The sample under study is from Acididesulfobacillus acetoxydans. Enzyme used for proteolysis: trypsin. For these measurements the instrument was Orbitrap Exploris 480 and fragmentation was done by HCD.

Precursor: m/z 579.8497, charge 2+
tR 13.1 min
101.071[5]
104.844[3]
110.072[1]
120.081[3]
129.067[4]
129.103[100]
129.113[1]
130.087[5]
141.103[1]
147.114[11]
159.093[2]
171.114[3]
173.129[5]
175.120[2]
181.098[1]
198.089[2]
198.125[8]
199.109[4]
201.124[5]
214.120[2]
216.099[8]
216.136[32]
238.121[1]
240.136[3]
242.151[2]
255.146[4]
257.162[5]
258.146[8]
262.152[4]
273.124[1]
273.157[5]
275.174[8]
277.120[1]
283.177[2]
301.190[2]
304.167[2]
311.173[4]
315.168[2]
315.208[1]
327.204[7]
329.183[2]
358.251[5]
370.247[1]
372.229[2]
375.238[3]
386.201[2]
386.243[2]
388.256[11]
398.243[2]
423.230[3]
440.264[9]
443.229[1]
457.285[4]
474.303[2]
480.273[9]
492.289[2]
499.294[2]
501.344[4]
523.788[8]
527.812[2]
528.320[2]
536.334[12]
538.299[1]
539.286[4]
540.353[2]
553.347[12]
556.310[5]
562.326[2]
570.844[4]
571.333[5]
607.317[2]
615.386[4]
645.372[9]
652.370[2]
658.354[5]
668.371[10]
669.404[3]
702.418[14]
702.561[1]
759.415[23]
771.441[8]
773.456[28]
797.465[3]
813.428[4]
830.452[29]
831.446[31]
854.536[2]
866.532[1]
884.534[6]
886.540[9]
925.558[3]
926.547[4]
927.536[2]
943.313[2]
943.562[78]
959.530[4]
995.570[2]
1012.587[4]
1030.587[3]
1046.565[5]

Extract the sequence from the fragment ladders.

For the precursor at m/z 579.8497 in charge state 2+, the neutral mass is 1157.685 Da.

y ladder, read from the C-terminal end, beginning with water plus a proton (19.018):
y1 147.114: +128.096 = K
y2 275.174: +128.060 = Q
y3 388.256: +113.082 = L/I
y4 501.344: +113.088 = L/I
y5 615.386: +114.042 = N
y6 702.418: +87.032 = S
y7 773.456: +71.038 = A
y8 886.540: +113.084 = L/I
y9 943.562: +57.022 = G
Delta (MH+ - last y): 215.13 = a mass that would fit K + S

The b ions, taken from the N-terminus, build up from a proton (1.007):
b2 216.136: +215.129 = a mass that would fit K + S
b3 273.157: +57.021 = G
b4 386.243: +113.086 = L/I
b5 457.285: +71.042 = A
b7 658.354: +201.069 = a mass that would fit N + S
b8 771.441: +113.087 = L/I
b9 884.534: +113.093 = L/I
b10 1012.587: +128.053 = Q
Step from the last b ion to MH+ less water: 128.09 = K

Partial sequence: {215.129}GLASNLLQK. L is written for L/I.

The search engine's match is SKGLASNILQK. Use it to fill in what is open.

- SK: calculated 215.127, observed 215.129
Peptide mass: 1157.677 Da (calculated).

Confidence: 99%
Identified fragments: 129.103 (y1-H2O), 943.562 (y9), 216.136 (b2), 773.456 (y7), 702.418 (y6), 536.334 (y10++), 147.114 (y1), 388.256 (y3), 886.540 (y8), 258.146 (y2-NH3), 275.174 (y2), 771.441 (b8), 198.125 (b2-H2O), 884.534 (b9), 257.162 (y2-H2O), 658.354 (b7), 571.333 (precursor-NH3++), 101.071 (immonium Q), 273.157 (b3), 130.087 (y1-NH3), 255.146 (b3-H2O), 926.547 (y9-NH3), 1012.587 (b10), 570.844 (precursor-H2O++), 457.285 (b5), 199.109 (b2-NH3), 615.386 (y5), 501.344 (y4), 925.558 (y9-H2O), 171.114 (int(GL)), 386.243 (b4), 242.151 (int(LQ)), 329.183 (int(GLAS)), 315.168 (int(SNI)), 273.124 (int(ASN)), 370.247 (y3-H2O)
Probable second peptide in the scan: ISKYDLPAPR (2+), giving 175.120 (y1), 201.124 (b2), 440.264 (y4), 492.289 (b4), 553.347 (y5), 607.317 (b5), 831.446 (y7), 1046.565 (y9)